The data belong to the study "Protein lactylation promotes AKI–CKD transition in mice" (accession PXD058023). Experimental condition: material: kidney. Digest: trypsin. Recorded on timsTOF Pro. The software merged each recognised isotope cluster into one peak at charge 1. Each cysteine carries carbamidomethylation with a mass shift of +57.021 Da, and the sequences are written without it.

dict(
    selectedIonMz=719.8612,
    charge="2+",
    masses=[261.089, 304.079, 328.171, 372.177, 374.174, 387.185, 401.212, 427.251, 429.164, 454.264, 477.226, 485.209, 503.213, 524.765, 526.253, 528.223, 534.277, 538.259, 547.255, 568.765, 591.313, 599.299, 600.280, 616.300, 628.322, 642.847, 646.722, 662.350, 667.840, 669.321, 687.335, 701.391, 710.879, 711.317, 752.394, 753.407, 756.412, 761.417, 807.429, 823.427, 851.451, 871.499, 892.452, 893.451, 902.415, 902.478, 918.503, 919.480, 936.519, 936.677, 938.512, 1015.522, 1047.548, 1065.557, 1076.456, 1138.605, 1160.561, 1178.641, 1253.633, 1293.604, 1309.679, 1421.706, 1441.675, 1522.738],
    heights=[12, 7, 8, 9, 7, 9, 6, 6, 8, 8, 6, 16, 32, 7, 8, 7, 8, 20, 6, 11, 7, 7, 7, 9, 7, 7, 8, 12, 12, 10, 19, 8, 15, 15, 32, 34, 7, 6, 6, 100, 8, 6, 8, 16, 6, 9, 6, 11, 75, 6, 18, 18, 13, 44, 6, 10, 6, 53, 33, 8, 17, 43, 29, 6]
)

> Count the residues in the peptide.
Peptide length = 11 residues.

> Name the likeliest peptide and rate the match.
* EMLELAK[+86.0368]NYNK 90%

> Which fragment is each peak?
y4 (538.259) | y5 (752.394) | y6 (823.427) | y7 (936.519) | y8 (1065.557) | y9 (1178.641) | y10 (1309.679) | b2 (261.089) | b3 (374.174) | b4 (503.213) | b5 (616.300) | b6 (687.335) | b8 (1015.522) | y7-NH3 (919.480) | y8-H2O (1047.548) | y8-NH3^2 (524.765) | b4-H2O (485.209) | b6-H2O (669.321) | b9-H2O (1160.561) | int(LELA) (427.251)

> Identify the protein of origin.
26S proteasome non-ATPase regulatory subunit 14 (Psmd14, O35593), residues 247 to 257.

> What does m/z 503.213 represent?
Ion: b4. m/z: 503.213. Corresponds to the first 4 residues (EMLE), charge 1+.

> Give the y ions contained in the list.
y4, y5, y6, y7, y8, y9 and y10.

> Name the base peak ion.
Peak m/z 823.427 -> y6: the last 6 residues (AKNYNK), charge 1+.